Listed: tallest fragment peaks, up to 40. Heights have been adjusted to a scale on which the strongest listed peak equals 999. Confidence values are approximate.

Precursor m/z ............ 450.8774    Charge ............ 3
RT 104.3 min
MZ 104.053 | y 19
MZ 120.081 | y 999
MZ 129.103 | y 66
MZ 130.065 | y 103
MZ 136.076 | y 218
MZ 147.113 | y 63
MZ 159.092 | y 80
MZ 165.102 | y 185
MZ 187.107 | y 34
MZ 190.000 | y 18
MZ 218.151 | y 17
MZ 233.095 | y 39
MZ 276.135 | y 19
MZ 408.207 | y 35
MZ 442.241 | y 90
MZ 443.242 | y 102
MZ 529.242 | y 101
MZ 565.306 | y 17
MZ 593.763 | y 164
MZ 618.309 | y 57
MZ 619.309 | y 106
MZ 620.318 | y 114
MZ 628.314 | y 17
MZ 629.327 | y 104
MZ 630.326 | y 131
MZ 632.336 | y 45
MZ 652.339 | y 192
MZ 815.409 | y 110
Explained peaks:
120.081: immonium F
136.076: immonium Y
652.339: y(5)
593.763: b(9)-H2O++
815.409: y(6)
529.242: y(8)-H2O++
129.103: y(1)-H2O
147.113: y(1)
408.207: y(6)++
104.053: immonium M
276.135: b(2)
565.306: y(4)
What it could be:
1. FQEMYSFRDK, high
PTMs: none
Molecular formula: C61H87N15O18S
Bonds covered: 5 of 9
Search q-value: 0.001
Species: Pseudomonas putida
Measured neutral mass: 1349.610 Da
Residues the ladder does not order: F1-Q2, E3-M4, F7-D9

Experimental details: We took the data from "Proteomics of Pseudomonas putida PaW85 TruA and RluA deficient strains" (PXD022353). The material is from Pseudomonas putida KT2440. Sample conditions: strain: PaW85 (KT2440 isogenic); material: whole cells; genotype: truA deletion; medium: M9 glucose + casamino acids; time: mid-log phase. Protease for the digest: trypsin. Measured on LTQ Orbitrap XL.